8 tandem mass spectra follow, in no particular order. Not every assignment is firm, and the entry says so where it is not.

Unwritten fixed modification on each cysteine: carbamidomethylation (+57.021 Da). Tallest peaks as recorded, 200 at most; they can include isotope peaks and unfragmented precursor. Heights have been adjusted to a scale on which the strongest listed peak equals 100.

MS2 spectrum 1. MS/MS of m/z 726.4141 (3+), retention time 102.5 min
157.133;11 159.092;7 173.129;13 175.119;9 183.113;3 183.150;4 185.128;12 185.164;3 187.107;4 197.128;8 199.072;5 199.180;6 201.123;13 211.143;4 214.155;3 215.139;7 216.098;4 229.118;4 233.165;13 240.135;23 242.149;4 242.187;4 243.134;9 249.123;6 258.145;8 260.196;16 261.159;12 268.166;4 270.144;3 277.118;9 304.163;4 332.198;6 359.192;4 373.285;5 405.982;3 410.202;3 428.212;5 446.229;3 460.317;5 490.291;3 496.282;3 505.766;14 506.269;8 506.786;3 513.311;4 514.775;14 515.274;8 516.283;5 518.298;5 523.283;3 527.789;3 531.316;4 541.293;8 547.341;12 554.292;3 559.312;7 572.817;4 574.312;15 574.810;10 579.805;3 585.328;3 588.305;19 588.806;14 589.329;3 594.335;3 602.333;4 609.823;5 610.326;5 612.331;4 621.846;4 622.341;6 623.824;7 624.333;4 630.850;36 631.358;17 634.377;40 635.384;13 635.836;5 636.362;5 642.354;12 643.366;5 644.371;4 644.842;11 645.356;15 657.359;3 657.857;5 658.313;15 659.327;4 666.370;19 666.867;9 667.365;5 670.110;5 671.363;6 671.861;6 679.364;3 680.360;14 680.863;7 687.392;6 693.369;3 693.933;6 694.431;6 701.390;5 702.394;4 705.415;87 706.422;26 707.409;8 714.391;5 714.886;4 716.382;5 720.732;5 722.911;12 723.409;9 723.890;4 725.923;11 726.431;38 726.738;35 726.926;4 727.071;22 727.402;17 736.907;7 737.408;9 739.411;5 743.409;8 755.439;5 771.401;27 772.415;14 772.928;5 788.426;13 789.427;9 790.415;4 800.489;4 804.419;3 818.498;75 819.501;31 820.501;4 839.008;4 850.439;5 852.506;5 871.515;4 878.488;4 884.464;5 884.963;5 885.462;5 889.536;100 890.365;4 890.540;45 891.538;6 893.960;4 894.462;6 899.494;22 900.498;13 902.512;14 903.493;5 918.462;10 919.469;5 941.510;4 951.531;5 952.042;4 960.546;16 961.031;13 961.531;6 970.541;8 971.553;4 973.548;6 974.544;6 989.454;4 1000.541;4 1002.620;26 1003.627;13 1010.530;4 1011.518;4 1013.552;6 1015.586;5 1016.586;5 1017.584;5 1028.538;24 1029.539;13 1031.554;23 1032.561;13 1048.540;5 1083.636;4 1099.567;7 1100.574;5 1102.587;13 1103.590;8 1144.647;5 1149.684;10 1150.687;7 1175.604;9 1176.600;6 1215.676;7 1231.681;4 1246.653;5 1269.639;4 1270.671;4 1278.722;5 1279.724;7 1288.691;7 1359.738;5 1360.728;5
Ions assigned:
260.196,y2
373.285,y3
460.317,y4
547.341,y5
634.377,y6
705.415,y7
818.498,y8
889.536,y9
1002.620,y10
1149.684,y11
1278.722,y12
960.546,y17^2
258.145,b3
658.313,b6
771.401,b7
899.494,b8
1028.538,b9
514.775,b9^2
1175.604,b10
588.305,b10^2
1288.691,b11
644.842,b11^2
1359.738,b12
680.360,b12^2
736.907,b13^2
772.415,b14^2
242.187,y2-18
687.392,y7-18
800.489,y8-18
871.515,y9-18
951.531,y17-18^2
240.135,b3-18
1010.530,b9-18
1011.518,b9-17
505.766,b9-18^2
1270.671,b11-18
635.836,b11-18^2
671.363,b12-18^2
671.861,b12-17^2
893.960,b17-18^2
894.462,b17-17^2
743.409,a7
1000.541,a9
720.732,precursor-17^3
157.133,int(LA-28)
173.129,int(SI-28)
183.113,int(SI-18)
185.128,int(LA)
201.123,int(SI)
215.139,int(IE-28)
233.165,int(FL-28)
243.134,int(IE)
249.123,int(EF-28)
261.159,int(FL)
277.118,int(EF)
332.198,int(FLA)
359.192,int(LASS)
513.311,int(DRLK)
518.298,int(LKEF)
506.269,b9-18^2 iso1
515.274,b9^2 iso1
588.806,b10^2 iso1
635.384,y6 iso1
680.863,b12^2 iso1
706.422,y7 iso1
737.408,b13^2 iso1
819.501,y8 iso1
820.501,y8 iso2
890.540,y9 iso1
891.538,y9 iso2
900.498,b8 iso1
1003.627,y10 iso1
1029.539,b9 iso1
1150.687,y11 iso1
1176.600,b10 iso1
1279.724,y12 iso1
Assignment: GSIEDRLKEFLALASSSLLK
Estimated probability: 99%
Other candidates: none
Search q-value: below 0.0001; Precursor neutral mass: 2176.220 Da

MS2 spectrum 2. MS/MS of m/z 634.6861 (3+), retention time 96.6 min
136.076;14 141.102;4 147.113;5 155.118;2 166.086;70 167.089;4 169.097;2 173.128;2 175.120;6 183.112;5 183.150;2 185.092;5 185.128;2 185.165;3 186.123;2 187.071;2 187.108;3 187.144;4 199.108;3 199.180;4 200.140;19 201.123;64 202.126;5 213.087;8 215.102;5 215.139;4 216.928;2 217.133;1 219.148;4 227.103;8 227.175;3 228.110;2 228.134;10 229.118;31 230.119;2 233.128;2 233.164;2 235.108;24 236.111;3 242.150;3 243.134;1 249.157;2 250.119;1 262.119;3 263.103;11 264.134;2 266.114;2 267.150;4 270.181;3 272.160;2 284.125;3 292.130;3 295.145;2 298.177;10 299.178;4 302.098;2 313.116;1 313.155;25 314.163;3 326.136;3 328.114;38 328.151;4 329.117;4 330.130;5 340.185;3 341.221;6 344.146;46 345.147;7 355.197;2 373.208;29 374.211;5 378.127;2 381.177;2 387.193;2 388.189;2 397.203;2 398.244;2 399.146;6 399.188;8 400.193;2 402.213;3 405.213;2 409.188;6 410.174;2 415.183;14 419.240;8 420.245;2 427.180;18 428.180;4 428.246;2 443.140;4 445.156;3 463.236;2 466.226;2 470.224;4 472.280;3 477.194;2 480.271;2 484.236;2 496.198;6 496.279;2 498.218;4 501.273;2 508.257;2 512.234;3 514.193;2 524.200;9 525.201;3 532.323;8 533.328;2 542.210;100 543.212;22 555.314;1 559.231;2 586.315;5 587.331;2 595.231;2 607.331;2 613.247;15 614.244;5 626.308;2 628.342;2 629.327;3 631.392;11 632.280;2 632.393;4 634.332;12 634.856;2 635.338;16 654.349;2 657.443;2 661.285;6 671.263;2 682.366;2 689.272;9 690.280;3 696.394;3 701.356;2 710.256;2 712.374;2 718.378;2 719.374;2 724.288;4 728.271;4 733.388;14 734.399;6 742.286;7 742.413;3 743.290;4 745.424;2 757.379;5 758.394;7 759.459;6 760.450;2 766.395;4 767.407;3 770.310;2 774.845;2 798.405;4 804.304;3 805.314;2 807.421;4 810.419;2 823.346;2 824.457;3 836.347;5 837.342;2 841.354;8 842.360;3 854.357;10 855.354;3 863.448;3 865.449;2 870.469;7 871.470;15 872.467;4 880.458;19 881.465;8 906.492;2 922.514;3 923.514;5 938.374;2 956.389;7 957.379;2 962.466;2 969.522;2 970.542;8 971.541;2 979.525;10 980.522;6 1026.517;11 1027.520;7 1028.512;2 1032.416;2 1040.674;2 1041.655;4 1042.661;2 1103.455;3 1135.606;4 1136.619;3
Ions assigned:
147.113,y1
373.208,y3
187.108,y3^2
472.280,y4
586.315,y5
733.388,y6
880.458,y7
979.525,y8
1135.606,y10
228.134,b2
341.221,b3
428.246,b4
654.349,b6
824.457,b8
923.514,b9
355.197,y3-18
807.421,b8-17
906.492,b9-17
200.140,a2
374.211,y3 iso1
881.465,y7 iso1
980.522,y8 iso1
Assignment: NLISPELGVVFFNVPEK
Estimated probability: 90%
Other candidates: none
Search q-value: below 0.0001; Precursor neutral mass: 1901.036 Da

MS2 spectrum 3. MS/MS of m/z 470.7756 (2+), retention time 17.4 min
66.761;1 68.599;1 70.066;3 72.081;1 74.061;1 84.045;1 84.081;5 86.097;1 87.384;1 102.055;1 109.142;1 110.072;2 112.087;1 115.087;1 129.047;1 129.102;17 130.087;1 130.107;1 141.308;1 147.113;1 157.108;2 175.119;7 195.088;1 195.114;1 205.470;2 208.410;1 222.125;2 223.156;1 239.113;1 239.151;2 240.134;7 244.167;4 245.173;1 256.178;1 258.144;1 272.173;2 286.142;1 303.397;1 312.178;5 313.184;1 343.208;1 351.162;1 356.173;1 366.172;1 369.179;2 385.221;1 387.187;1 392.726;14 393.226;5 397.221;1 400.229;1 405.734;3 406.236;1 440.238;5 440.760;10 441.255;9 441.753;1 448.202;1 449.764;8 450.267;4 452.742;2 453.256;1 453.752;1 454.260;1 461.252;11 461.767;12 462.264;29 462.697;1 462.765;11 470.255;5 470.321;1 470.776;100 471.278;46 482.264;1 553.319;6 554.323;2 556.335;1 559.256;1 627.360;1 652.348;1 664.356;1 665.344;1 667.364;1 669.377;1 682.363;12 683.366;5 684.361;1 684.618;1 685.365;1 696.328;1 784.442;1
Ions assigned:
175.119,y1
272.173,y2
556.335,y4
256.178,b2
385.221,b3
669.377,b5
157.108,y1-18
667.364,y5-18
239.151,b2-17
652.348,b5-17
461.767,precursor-18^2
462.264,precursor-17^2
470.776,precursor^2
70.066,Imm-P
72.081,Imm-V
84.045,Imm-E-18
102.055,Imm-E
112.087,Imm-R-17
462.765,precursor-17^2 iso1
471.278,precursor^2 iso1
Assignment: VREQRPR
Estimated probability: 80%
Other candidates: another sequence or form (20%)
Precursor neutral mass: 939.537 Da

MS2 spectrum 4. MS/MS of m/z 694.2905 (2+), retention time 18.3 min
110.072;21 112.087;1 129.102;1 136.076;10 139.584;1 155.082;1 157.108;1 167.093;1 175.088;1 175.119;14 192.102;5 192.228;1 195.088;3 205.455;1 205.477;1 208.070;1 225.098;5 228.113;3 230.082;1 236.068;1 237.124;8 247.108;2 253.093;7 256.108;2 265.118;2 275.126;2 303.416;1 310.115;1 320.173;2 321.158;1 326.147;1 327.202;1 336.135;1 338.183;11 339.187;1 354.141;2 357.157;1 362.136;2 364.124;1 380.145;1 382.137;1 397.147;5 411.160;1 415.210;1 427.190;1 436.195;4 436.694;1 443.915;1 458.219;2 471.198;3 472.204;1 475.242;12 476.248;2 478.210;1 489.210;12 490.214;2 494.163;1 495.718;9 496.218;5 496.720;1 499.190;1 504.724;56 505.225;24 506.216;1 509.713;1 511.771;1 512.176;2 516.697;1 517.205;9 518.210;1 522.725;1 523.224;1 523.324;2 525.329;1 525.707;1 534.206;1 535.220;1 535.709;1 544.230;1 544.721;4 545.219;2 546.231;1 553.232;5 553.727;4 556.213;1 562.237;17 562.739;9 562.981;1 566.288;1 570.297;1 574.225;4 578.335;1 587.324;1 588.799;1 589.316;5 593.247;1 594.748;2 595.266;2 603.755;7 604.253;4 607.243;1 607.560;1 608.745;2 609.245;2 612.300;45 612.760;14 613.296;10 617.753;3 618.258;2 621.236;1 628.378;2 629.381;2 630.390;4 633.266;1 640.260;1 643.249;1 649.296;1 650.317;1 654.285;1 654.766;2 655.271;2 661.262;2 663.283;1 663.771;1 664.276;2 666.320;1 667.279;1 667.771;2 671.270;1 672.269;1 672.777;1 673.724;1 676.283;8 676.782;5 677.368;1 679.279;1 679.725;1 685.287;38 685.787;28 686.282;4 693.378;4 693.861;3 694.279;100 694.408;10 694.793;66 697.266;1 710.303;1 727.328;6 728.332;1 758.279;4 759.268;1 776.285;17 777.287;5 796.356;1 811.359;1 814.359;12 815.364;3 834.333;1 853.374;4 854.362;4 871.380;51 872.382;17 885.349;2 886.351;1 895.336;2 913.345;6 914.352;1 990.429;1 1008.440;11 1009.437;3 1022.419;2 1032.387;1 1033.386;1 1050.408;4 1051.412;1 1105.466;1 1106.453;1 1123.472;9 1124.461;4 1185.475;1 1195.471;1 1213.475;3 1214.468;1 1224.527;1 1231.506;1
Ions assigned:
175.119,y1
338.183,y2
475.242,y3
612.300,y4
727.328,y5
814.359,y6
871.380,y7
436.195,y7^2
1008.440,y8
504.724,y8^2
1123.472,y9
562.237,y9^2
1224.527,y10
612.760,y10^2
265.118,b2
380.145,b3
517.205,b4
574.225,b5
661.262,b6
776.285,b7
913.345,b8
1050.408,b9
525.707,b9^2
1213.475,b10
607.243,b10^2
157.108,y1-18
320.173,y2-18
321.158,y2-17
458.219,y3-17
710.303,y5-17
796.356,y6-18
853.374,y7-18
854.362,y7-17
427.190,y7-18^2
990.429,y8-18
495.718,y8-18^2
1105.466,y9-18
553.232,y9-18^2
603.755,y10-18^2
247.108,b2-18
362.136,b3-18
499.190,b4-18
556.213,b5-18
643.249,b6-18
758.279,b7-18
895.336,b8-18
1032.387,b9-18
516.697,b9-18^2
237.124,a2
489.210,a4
546.231,a5
633.266,a6
885.349,a8
1185.475,a10
685.287,precursor-18^2
167.093,int(HG-28)
195.088,int(HG)
225.098,int(DH-28)
253.093,int(DH)
275.126,int(HH)
310.115,int(DHG)
354.141,int(TDH)
397.147,int(DHGS)
411.160,int(TDHG)
110.072,Imm-H
112.087,Imm-R-17
136.076,Imm-Y
339.187,y2 iso1
436.694,y7^2 iso1
476.248,y3 iso1
490.214,a4 iso1
496.218,y8-18^2 iso1
496.720,y8-18^2 iso2
505.225,y8^2 iso1
518.210,b4 iso1
562.739,y9^2 iso1
604.253,y10-18^2 iso1
685.787,precursor-18^2 iso1
686.282,precursor-18^2 iso2
728.332,y5 iso1
777.287,b7 iso1
815.364,y6 iso1
872.382,y7 iso1
886.351,a8 iso1
914.352,b8 iso1
1009.437,y8 iso1
1033.386,b9-18 iso1
1051.412,b9 iso1
1214.468,b10 iso1
Assignment: YTDHGSDHHYR
Estimated probability: 99%
Other candidates: none
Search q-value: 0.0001; Precursor neutral mass: 1386.566 Da

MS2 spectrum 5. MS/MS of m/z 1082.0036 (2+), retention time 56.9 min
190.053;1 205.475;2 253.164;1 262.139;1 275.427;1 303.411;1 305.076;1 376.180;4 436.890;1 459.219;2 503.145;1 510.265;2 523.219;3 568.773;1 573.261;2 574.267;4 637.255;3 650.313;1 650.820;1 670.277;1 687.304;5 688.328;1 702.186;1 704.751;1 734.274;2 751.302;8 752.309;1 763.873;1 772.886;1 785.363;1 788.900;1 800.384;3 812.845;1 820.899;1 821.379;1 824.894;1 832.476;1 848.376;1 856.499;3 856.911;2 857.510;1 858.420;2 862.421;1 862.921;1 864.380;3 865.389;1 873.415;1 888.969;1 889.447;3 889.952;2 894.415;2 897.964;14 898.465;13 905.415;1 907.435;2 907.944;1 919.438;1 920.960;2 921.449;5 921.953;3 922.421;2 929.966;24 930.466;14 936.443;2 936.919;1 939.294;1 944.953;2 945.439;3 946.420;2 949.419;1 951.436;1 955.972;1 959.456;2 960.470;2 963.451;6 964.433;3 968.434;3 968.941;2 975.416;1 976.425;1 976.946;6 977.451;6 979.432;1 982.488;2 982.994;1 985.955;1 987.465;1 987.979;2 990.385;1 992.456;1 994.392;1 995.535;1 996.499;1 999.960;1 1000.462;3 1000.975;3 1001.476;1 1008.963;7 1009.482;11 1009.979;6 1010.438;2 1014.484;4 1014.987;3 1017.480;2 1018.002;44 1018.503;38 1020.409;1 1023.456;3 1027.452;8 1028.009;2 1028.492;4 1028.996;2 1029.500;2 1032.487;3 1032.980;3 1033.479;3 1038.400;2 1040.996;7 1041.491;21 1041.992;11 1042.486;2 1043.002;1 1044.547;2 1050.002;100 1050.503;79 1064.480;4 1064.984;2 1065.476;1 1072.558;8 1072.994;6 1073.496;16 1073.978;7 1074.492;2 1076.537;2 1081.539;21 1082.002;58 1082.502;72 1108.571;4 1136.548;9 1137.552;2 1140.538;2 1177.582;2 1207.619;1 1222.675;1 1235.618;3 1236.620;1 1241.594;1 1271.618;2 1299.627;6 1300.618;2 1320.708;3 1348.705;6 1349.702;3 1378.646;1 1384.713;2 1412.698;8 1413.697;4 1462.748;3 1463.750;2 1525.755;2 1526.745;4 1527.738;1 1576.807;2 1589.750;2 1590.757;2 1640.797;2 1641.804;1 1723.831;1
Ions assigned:
262.139,y2
376.180,y3
523.219,y4
637.255,y5
751.302,y6
864.380,y7
1027.452,y8
1140.538,y9
1241.594,y10
1378.646,y11
1589.750,y13
873.415,y14^2
929.966,y15^2
987.465,y16^2
190.053,b1
305.076,b2
574.267,b4
785.363,b6
922.421,b7
1023.456,b8
1136.548,b9
568.773,b9^2
1299.627,b10
650.313,b10^2
1412.698,b11
1526.745,b12
763.873,b12^2
1640.797,b13
820.899,b13^2
894.415,b14^2
951.436,b15^2
1008.963,b16^2
459.219,y4-64
573.261,y5-64
687.304,y6-64
734.274,y6-17
963.451,y8-64
1010.438,y8-17
1076.537,y9-64
1177.582,y10-64
897.964,y15-64^2
920.960,y15-18^2
921.449,y15-17^2
510.265,b4-64
858.420,b7-64
1072.558,b9-64
1235.618,b10-64
1348.705,b11-64
1462.748,b12-64
1723.831,b14-64
999.960,b16-18^2
1271.618,a10
1384.713,a11
1050.002,precursor-64^2
1072.994,precursor-18^2
1073.496,precursor-17^2
1082.002,precursor^2
650.820,b10^2 iso1
752.309,y6 iso1
865.389,y7 iso1
898.465,y15-64^2 iso1
921.953,y15-17^2 iso1
930.466,y15^2 iso1
1000.462,b16-18^2 iso1
1050.503,precursor-64^2 iso1
1082.502,precursor^2 iso1
1137.552,b9 iso1
1236.620,b10-64 iso1
1349.702,b11-64 iso1
1413.697,b11 iso1
1463.750,b12-64 iso1
1527.738,b12 iso1
1590.757,y13 iso1
1641.804,b13 iso1
Assignment: [Acetyl]-M[Oxidation]DIRPNHTIYINNM[Oxidation]NDK
Estimated probability: 99%
Other candidates: none
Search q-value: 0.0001; Precursor neutral mass: 2161.993 Da

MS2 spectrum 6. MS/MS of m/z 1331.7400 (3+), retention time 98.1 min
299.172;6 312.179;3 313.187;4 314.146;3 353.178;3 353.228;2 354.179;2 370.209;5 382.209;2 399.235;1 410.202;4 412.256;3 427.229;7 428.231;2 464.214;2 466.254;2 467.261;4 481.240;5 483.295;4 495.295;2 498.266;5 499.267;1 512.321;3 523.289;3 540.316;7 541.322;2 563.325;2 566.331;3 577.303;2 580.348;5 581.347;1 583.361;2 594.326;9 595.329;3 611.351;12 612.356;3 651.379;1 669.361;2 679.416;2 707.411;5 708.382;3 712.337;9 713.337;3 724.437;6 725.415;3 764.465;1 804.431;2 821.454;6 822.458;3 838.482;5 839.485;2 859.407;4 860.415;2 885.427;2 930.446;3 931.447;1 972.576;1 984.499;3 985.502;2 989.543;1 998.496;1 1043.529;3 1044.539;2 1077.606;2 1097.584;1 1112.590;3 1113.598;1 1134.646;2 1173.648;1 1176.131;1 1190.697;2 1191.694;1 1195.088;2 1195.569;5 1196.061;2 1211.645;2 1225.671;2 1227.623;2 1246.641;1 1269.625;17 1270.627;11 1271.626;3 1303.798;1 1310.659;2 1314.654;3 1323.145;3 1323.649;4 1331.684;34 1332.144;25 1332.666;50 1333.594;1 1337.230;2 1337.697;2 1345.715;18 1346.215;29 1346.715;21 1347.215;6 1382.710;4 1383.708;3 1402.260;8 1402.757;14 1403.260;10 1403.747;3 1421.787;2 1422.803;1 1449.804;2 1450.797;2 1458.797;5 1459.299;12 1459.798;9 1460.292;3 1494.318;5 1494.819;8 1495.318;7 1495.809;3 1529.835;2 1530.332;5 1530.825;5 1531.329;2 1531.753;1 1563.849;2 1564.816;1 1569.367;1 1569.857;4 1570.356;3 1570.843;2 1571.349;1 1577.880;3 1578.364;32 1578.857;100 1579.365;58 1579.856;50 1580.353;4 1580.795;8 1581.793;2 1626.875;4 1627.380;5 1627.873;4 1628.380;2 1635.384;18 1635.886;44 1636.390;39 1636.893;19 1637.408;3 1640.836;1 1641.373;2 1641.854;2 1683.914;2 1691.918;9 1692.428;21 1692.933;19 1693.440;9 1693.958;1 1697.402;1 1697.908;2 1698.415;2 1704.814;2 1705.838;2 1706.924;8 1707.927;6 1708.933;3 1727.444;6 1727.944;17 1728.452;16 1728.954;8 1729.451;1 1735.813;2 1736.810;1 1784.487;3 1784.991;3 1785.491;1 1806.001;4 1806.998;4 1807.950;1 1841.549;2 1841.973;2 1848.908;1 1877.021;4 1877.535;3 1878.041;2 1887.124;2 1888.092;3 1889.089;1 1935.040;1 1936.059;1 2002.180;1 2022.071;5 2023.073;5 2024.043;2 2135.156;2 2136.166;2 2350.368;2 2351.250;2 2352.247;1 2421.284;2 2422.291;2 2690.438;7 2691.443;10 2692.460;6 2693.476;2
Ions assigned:
312.179,y2
712.337,y6
859.407,y7
930.446,y8
1043.529,y9
1269.625,y11
1382.710,y12
1706.924,y15
1806.001,y16
1935.040,y17
2022.071,y18
2135.156,y19
2421.284,y22
2690.438,y25
1345.715,y25^2
1402.260,y26^2
1458.797,y27^2
1494.318,y28^2
1529.835,y29^2
1578.364,y30^2
1635.384,y31^2
1691.918,y32^2
1727.444,y33^2
313.187,b3
427.229,b4
540.316,b5
611.351,b6
724.437,b7
838.482,b8
1077.606,b11
1190.697,b12
1449.804,y27-18^2
1569.367,y30-18^2
1569.857,y30-17^2
1626.875,y31-17^2
410.202,b4-17
523.289,b5-17
594.326,b6-17
707.411,b7-17
821.454,b8-17
989.543,b10-17
399.235,a4
512.321,a5
583.361,a6
299.172,int(ANL)
314.146,int(QAN)
354.179,int(NPAA)
370.209,int(ANLA)
412.256,int(NLAI)
428.231,b4 iso1
541.322,b5 iso1
595.329,b6-17 iso1
612.356,b6 iso1
713.337,y6 iso1
822.458,b8-17 iso1
839.485,b8 iso1
860.415,y7 iso1
931.447,y8 iso1
1044.539,y9 iso1
1191.694,b12 iso1
1270.627,y11 iso1
1271.626,y11 iso2
1346.215,y25^2 iso1
1346.715,y25^2 iso2
1347.215,y25^2 iso3
1383.708,y12 iso1
1402.757,y26^2 iso1
1403.260,y26^2 iso2
1459.299,y27^2 iso1
1459.798,y27^2 iso2
1460.292,y27^2 iso3
1494.819,y28^2 iso1
1495.318,y28^2 iso2
1495.809,y28^2 iso3
1530.332,y29^2 iso1
1530.825,y29^2 iso2
1531.329,y29^2 iso3
1570.356,y30-17^2 iso1
1578.857,y30^2 iso1
1579.365,y30^2 iso2
1579.856,y30^2 iso3
1627.380,y31-17^2 iso1
1627.873,y31-17^2 iso2
1628.380,y31-17^2 iso3
1635.886,y31^2 iso1
1636.390,y31^2 iso2
1636.893,y31^2 iso3
1692.428,y32^2 iso1
1692.933,y32^2 iso2
1693.440,y32^2 iso3
1707.927,y15 iso1
1708.933,y15 iso2
1727.944,y33^2 iso1
1728.452,y33^2 iso2
1728.954,y33^2 iso3
1806.998,y16 iso1
1936.059,y17 iso1
2023.073,y18 iso1
2136.166,y19 iso1
2422.291,y22 iso1
2691.443,y25 iso1
2692.460,y25 iso2
2693.476,y25 iso3
Assignment: IQANLAINPAALLPTAASQISEVKPVLPELAFPSSEHR
Estimated probability: 99%
Other candidates: none
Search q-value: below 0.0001; Precursor neutral mass: 3992.198 Da

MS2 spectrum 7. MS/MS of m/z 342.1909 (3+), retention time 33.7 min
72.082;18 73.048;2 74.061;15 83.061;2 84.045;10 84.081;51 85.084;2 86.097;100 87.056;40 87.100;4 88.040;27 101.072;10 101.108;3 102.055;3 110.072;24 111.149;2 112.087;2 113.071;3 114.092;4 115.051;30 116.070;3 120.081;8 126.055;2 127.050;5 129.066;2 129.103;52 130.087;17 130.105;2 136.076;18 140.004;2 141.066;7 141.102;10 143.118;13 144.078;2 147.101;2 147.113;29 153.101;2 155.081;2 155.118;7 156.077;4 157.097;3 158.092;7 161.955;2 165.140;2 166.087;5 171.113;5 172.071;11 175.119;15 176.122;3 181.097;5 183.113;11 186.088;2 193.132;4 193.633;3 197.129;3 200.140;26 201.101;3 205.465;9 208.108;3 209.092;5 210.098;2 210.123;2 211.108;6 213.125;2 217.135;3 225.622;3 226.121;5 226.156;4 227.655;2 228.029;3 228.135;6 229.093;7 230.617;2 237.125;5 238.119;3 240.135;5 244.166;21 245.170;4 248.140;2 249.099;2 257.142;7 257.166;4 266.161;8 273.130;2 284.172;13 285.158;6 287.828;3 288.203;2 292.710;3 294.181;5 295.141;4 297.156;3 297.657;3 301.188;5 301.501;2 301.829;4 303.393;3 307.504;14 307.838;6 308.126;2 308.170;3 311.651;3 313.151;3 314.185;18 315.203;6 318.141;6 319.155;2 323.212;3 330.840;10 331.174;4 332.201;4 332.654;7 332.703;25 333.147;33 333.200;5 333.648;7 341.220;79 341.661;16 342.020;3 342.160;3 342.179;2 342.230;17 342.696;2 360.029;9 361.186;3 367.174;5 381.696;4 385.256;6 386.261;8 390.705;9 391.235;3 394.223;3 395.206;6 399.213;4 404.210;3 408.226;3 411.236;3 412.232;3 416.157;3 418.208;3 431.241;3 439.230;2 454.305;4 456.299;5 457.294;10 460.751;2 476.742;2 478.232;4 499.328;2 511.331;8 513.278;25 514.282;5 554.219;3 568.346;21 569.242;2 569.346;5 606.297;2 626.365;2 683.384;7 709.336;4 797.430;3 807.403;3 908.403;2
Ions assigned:
147.113,y1
74.061,y1^2
284.172,y2
412.232,y3
513.278,y4
257.142,y4^2
626.365,y5
683.384,y6
797.430,y7
399.213,y7^2
228.135,b2
129.103,y1-18
130.087,y1-17
266.161,y2-18
394.223,y3-18
395.206,y3-17
248.140,y4-18^2
390.705,y7-17^2
210.123,b2-18
211.108,b2-17
87.056,a1
200.140,a2
314.185,a3
285.158,int(ING)
367.174,int(TQH)
84.045,Imm-Q-17
84.081,Imm-K-17
86.097,Imm-L/I
101.072,Imm-Q
101.108,Imm-K
110.072,Imm-H
85.084,Imm-K-17 iso1
87.100,Imm-L/I iso1
130.105,y1-18 iso1
514.282,y4 iso1
Assignment: NINGITQHK
Estimated probability: 99%
Other candidates: none
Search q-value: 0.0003; Precursor neutral mass: 1023.551 Da

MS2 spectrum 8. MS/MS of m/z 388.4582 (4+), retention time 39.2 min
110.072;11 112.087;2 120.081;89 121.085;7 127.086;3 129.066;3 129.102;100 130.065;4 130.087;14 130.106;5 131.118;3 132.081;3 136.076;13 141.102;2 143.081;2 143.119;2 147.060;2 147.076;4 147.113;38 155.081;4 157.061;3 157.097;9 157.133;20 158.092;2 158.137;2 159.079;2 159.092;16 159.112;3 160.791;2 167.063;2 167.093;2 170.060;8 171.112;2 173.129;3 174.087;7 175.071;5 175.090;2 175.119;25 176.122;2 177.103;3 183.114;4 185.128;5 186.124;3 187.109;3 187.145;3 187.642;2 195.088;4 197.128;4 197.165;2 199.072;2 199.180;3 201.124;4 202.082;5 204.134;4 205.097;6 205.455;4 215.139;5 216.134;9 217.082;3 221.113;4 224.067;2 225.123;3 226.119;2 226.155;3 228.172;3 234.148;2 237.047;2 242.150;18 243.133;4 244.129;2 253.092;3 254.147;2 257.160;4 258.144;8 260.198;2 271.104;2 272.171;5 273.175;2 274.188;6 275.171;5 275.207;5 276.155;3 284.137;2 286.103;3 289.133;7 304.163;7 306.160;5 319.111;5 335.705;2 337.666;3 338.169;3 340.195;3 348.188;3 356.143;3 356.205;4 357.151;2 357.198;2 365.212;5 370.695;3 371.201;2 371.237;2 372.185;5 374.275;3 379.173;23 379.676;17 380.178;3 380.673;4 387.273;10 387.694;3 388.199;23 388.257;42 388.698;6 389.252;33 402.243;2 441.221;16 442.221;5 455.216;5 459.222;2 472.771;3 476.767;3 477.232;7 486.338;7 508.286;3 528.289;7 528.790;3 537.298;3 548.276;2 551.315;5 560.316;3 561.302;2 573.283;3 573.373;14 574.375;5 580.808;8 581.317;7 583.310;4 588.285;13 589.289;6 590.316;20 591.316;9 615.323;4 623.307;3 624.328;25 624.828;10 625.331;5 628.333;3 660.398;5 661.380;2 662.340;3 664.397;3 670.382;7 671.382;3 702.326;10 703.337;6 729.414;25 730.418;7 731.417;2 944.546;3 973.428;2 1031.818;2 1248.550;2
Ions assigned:
147.113,y1
275.207,y2
374.275,y3
187.642,y3^2
729.414,y6
365.212,y6^2
944.546,y8
472.771,y8^2
537.298,y9^2
580.808,y10^2
624.328,y11^2
205.097,b2
304.163,b3
129.102,y1-18
130.087,y1-17
356.205,y6-18^2
528.289,y9-18^2
177.103,a2
226.119,int(GVS-18)
244.129,int(GVS)
356.143,int(PEE)
455.216,int(PEEV)
583.310,int(PEEVK)
120.081,Imm-F
121.085,Imm-F iso1
130.106,y1-18 iso1
528.790,y9-18^2 iso1
624.828,y11^2 iso1
625.331,y11^2 iso2
730.418,y6 iso1
731.417,y6 iso2
Assignment: FGVSSESKPEEVKK
Estimated probability: 99%
Other candidates: none
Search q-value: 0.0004; Precursor neutral mass: 1549.804 Da

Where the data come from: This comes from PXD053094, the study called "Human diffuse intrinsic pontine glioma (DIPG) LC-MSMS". This one is from Homo sapiens. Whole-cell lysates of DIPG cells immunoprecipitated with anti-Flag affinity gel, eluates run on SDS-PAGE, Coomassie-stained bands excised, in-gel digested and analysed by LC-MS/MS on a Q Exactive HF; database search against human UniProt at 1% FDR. The sample: material: anti-Flag immunoprecipitate from whole-cell lysate; extract: Flag affinity pull-down, SDS-PAGE gel bands. The proteins were cleaved with trypsin. Precursors were fragmented using HCD; instrument: Q Exactive HF.